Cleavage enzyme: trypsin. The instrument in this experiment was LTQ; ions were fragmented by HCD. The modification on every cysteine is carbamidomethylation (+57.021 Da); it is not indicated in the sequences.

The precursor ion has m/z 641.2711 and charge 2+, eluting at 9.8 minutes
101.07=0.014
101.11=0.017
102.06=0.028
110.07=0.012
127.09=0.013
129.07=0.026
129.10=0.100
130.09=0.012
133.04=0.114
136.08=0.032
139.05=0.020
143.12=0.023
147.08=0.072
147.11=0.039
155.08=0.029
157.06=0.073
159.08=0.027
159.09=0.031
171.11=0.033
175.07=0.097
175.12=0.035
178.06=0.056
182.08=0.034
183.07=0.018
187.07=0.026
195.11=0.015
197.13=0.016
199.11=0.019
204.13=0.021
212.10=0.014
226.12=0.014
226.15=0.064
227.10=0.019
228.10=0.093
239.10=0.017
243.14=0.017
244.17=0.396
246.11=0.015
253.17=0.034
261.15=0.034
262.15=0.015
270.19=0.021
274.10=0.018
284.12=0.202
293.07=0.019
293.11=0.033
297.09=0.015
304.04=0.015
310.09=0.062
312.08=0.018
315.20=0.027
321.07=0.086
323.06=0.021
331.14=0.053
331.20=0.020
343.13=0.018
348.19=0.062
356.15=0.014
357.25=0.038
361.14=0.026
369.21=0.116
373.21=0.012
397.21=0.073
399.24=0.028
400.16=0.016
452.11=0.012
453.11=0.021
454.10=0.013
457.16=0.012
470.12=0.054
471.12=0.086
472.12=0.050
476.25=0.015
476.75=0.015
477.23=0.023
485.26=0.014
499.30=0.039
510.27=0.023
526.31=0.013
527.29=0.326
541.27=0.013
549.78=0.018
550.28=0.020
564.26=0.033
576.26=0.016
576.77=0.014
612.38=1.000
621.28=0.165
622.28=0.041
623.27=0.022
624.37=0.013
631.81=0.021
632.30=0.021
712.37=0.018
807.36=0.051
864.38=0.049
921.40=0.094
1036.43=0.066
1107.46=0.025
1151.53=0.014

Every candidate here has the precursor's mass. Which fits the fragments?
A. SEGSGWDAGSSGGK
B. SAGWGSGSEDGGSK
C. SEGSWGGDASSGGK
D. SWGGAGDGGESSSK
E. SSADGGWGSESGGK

E, that is, SSADGGWGSESGGK. Per candidate, the matched b and y ions number 8 for A, 3 for B, 8 for C, 2 for D and 15 for E.

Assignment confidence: confident
Identified fragments: 101.11 (imm(K)), 102.06 (imm(E)), 129.10 (y(1)-18), 130.09 (y(1)-17), 147.08 (a(2)), 147.11 (y(1)), 157.06 (b(2)-18), 159.09 (imm(W)), 175.07 (b(2)), 204.13 (y(2)), 228.10 (b(3)-18), 246.11 (b(3)), 261.15 (y(3)), 274.10 (internal-SAD), 343.13 (b(4)-18), 348.19 (y(4)), 361.14 (b(4)), 457.16 (b(6)-18), 477.23 (y(5)), 564.26 (y(6)), 621.28 (y(7)), 807.36 (y(8)), 864.38 (y(9)), 921.40 (y(10)), 1036.43 (y(11)), 1107.46 (y(12))